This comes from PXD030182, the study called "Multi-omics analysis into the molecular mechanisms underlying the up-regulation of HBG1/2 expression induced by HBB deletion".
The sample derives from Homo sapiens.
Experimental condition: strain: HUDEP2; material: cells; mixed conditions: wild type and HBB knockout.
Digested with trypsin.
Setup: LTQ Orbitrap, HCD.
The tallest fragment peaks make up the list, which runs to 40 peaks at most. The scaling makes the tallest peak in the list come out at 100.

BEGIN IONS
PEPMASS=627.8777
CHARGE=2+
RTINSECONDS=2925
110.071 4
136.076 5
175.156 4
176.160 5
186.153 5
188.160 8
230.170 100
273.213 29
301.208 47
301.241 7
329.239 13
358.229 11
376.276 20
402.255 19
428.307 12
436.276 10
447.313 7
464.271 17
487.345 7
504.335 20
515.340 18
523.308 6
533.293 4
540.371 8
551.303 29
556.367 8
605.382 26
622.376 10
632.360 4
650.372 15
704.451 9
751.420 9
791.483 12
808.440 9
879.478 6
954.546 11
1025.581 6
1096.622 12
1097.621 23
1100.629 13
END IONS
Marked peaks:
  376.276 y1
  447.313 y2
  504.335 y3
  605.382 y4
  704.451 y5
  791.483 y6
  954.546 y7
  301.208 b1
  464.271 b2
  551.303 b3
  650.372 b4
  751.420 b5
  808.440 b6
  879.478 b7
  533.293 b3-H2O
  632.360 b4-H2O
  273.213 a1
  436.276 a2
  523.308 a3
  622.376 a4
  136.076 immonium Y
  230.170 cleaved tag
Possible identities:
#1 [TMT6plex]-AYSVTGAK[TMT6plex] [confident, 99%]
Modifications: a TMT 6/10/11-plex tag on the N-terminus and a TMT 6/10/11-plex tag on K8; Molecular formula: C51[13C]8H97N11[15N]2O16; Calculated monoisotopic mass: 1253.7385 Da; Backbone bonds with an ion: 7 of 7; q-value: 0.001; From protein: Calpain-1 catalytic subunit (CAPN1, P07384); Protein positions: 273-280; Species: Homo sapiens; Termini: one end was not made by the enzyme; Residues whose order the peaks leave open: none